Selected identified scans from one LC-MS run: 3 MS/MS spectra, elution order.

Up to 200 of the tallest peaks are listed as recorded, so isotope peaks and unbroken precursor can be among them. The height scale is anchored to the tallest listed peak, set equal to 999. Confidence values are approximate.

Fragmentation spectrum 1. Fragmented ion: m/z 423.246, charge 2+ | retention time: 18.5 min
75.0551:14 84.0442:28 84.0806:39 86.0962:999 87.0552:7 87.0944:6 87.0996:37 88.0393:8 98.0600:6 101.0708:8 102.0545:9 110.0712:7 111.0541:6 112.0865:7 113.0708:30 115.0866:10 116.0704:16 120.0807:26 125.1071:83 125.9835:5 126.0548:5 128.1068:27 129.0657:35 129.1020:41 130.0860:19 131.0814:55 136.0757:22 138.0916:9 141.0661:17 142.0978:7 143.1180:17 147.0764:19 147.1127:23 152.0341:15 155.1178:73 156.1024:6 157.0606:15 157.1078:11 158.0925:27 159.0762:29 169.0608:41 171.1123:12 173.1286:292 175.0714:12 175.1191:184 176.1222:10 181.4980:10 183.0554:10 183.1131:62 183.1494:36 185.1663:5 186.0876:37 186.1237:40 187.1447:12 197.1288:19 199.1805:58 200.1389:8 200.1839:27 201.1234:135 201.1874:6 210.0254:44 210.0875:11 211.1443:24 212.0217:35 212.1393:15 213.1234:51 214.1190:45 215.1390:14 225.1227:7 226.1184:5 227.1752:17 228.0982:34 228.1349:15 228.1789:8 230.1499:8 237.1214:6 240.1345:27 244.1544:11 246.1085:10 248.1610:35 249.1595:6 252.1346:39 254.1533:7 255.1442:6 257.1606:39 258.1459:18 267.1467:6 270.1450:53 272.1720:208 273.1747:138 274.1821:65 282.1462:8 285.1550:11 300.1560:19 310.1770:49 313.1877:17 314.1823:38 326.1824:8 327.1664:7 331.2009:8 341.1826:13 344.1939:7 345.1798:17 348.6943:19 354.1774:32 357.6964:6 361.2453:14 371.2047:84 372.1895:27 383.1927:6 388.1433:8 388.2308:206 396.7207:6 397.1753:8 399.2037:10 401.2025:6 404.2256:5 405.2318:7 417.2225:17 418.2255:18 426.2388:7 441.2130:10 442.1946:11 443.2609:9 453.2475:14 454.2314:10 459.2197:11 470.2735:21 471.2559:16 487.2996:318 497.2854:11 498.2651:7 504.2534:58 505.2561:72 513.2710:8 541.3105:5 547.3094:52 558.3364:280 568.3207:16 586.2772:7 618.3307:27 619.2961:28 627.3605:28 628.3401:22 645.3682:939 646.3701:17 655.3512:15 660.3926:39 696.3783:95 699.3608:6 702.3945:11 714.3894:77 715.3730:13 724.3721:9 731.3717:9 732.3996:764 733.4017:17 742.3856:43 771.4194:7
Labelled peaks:
86.0962 → immonium L/I
87.0552 → immonium N
87.0996 → immonium L/I iso1
112.0865 → immonium R-NH3
131.0814 → SA-CO internal
141.0661 → SA-H2O internal
143.1180 → AV-CO internal
147.0764 → SS-CO internal
157.0606 → SS-H2O internal
157.1078 → y1-H2O+
158.0925 → y1-NH3+
159.0762 → SA internal
171.1123 → AV internal
173.1286 → a2+
175.0714 → SS internal
175.1191 → y1+
176.1222 → y1+ iso1
183.1131 → b2-H2O+
186.1237 → VN-CO internal
201.1234 → b2+
214.1190 → VN internal
228.0982 → SSA-H2O internal
240.1345 → SAV-H2O internal
244.1544 → y4++
246.1085 → SSA internal
257.1606 → y2-NH3+
258.1459 → SAV internal
270.1450 → b3-H2O+
285.1550 → AVN internal
313.1877 → VNV internal
314.1823 → y6-H2O++
341.1826 → b4-H2O+
345.1798 → SSAV internal
357.6964 → y7-H2O++
371.2047 → y3-NH3+
372.1895 → SAVN internal
388.2308 → y3+
470.2735 → y4-NH3+
487.2996 → y4+
541.3105 → y5-NH3+
558.3364 → y5+
627.3605 → y6-H2O+
628.3401 → y6-NH3+
645.3682 → y6+
646.3701 → y6+ iso1
714.3894 → y7-H2O+
715.3730 → y7-NH3+
732.3996 → y7+
733.4017 → y7+ iso1
First choice: LSSAVNVR 99%
Monoisotopic mass: 844.4767 Da | Bond coverage: 6 of 7 | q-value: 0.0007 | Protein match: Protein translocase subunit SecA (KIW84_052581, A0A9D5AFF7) | Position in protein: 1043-1050 | Species: Pisum sativum

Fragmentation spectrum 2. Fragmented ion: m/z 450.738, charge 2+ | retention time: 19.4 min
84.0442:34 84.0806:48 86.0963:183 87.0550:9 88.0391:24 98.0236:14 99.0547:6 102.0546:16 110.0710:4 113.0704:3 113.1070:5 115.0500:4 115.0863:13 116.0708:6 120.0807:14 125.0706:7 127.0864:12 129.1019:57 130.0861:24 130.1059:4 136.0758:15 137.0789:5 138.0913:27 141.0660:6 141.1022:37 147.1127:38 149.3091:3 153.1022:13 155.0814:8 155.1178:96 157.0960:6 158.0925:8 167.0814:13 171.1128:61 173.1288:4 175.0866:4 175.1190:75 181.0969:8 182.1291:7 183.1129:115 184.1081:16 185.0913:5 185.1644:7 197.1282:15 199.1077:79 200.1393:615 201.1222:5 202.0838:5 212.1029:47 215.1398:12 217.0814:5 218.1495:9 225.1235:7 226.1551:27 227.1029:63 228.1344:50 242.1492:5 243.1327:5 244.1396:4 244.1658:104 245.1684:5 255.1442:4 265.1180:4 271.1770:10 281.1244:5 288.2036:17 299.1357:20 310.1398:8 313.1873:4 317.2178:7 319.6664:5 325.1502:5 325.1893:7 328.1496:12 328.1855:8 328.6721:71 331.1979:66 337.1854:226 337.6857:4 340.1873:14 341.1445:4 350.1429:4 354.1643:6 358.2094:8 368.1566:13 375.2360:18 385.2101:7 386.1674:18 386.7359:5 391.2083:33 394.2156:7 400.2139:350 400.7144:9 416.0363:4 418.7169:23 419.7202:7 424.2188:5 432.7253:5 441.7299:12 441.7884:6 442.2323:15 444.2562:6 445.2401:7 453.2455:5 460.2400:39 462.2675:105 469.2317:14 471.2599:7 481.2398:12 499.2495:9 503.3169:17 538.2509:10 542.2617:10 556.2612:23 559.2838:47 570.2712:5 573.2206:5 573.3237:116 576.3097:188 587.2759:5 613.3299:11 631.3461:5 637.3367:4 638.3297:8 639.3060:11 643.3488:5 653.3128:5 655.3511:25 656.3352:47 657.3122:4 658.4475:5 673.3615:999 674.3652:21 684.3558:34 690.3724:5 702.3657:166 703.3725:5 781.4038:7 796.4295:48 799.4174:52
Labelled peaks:
84.0442 → immonium E-H2O
84.0806 → immonium K-NH3
86.0963 → immonium L/I
102.0546 → immonium E
129.1019 → y1-H2O+
130.0861 → y1-NH3+
130.1059 → y1-H2O+ iso1
147.1127 → y1+
171.1128 → a2+
181.0969 → b2-H2O+
199.1077 → b2+
226.1551 → y2-H2O+
244.1658 → y2+
245.1684 → y2+ iso1
310.1398 → b3-H2O+
313.1873 → y3-H2O+
328.1496 → b3+
331.1979 → y3+
340.1873 → PEL internal
391.2083 → y7-H2O++
400.2139 → y7++
400.7144 → y7++ iso1
441.7299 → precursor-H2O++
442.2323 → y4-H2O+
460.2400 → y4+
469.2317 → PELE internal
556.2612 → PELES internal
570.2712 → b5+
573.3237 → y5+
653.3128 → PELESP internal
657.3122 → b6+
684.3558 → y6-H2O+
702.3657 → y6+
703.3725 → y6+ iso1
781.4038 → y7-H2O+
799.4174 → y7+
First choice: TPELESPK 99%
Monoisotopic mass: 899.4600 Da | Bond coverage: 7 of 7 | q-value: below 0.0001 | Protein match: SOUL heme-binding family protein (KIW84_010657, A0A9D5BA31) | Position in protein: 215-222 | Species: Pisum sativum

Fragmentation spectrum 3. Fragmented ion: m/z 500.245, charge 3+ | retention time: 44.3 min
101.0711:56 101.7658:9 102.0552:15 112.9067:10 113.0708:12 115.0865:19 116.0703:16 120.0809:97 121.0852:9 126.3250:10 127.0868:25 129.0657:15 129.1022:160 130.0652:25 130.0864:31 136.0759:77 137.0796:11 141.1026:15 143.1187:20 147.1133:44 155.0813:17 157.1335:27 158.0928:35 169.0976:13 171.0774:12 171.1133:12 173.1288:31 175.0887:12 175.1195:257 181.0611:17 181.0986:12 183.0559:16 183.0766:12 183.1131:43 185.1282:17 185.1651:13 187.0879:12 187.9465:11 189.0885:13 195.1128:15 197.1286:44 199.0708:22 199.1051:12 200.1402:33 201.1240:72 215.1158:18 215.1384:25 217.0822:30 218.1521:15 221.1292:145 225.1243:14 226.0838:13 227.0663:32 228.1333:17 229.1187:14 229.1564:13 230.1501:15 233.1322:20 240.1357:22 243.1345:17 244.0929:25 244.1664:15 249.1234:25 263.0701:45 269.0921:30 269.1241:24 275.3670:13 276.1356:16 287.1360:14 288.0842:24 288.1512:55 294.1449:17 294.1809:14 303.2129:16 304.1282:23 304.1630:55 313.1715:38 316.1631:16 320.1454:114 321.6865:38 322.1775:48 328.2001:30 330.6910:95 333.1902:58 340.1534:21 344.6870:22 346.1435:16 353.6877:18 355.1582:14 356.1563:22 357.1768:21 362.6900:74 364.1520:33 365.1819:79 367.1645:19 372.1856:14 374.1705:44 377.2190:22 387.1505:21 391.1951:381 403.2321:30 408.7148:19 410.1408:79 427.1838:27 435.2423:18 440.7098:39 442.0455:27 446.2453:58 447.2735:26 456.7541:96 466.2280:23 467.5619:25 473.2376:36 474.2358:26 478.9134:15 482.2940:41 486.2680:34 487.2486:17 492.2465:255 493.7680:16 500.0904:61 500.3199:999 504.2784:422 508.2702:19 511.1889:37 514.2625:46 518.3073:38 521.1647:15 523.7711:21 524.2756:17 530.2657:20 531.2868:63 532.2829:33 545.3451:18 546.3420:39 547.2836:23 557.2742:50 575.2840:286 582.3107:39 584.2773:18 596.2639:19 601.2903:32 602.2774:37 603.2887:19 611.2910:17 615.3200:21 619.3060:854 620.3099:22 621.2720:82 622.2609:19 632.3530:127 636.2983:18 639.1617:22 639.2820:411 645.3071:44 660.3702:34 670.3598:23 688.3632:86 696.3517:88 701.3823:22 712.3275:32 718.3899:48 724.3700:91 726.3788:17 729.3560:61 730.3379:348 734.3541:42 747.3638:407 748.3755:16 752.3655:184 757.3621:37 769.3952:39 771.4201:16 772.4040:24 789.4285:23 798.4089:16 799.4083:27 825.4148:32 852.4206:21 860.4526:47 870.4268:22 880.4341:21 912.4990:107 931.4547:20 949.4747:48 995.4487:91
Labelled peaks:
101.0711 → immonium Q
102.0552 → immonium E
120.0809 → immonium F
121.0852 → immonium F iso1
158.0928 → y1-NH3+
173.1288 → LS-CO internal
175.1195 → y1+
183.1131 → LS-H2O internal
189.0885 → SE-CO internal
199.0708 → SE-H2O internal
201.1240 → LS internal
217.0822 → SE internal
221.1292 → TF-CO internal
229.1187 → DL internal
230.1501 → b2+
244.0929 → QD internal
249.1234 → TF internal
263.0701 → DM[+15.9949] internal
287.1360 → y2-NH3+
304.1630 → y2+
320.1454 → b5++
346.1435 → TFD-H2O internal
357.1768 → IQD internal
364.1520 → TFD internal
365.1819 → y6-H2O++
374.1705 → y3-NH3+
377.2190 → b3+
391.1951 → y3+
410.1408 → FDM[+15.9949] internal
478.9134 → precursor-CH4SO+++
486.2680 → y4-H2O+
487.2486 → y4-NH3+
492.2465 → b4+
504.2784 → y4+
511.1889 → TFDM[+15.9949] internal
575.2840 → b5-CH4SO+
601.2903 → y5-H2O+
602.2774 → y5-NH3+
611.2910 → a5+
619.3060 → y5+
620.3099 → y5+ iso1
621.2720 → b5-H2O+
622.2609 → b5-NH3+
639.2820 → b5+
688.3632 → b6-CH4SO+
724.3700 → a6+
729.3560 → y6-H2O+
730.3379 → y6-NH3+
734.3541 → b6-H2O+
747.3638 → y6+
752.3655 → b6+
860.4526 → y7+
931.4547 → b8-CH4SO+
995.4487 → b8+
First choice: KTFDM[+15.9949]IQDLSER 99%
Monoisotopic mass: 1497.7133 Da | Bond coverage: 10 of 11 | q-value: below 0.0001 | Protein match: Histidine kinase/HSP90-like ATPase domain-containing protein (KIW84_022757, A0A9D4YFN9) | Position in protein: 471-482 | Species: Pisum sativum

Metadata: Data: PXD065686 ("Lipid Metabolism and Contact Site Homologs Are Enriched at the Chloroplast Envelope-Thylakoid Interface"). organism=Lathyrus oleraceus. The sample: material: chloroplast membrane fraction; extract: sucrose gradient membrane fraction, in-gel tryptic digest. The enzyme used for digestion was trypsin. The data come from Orbitrap Eclipse.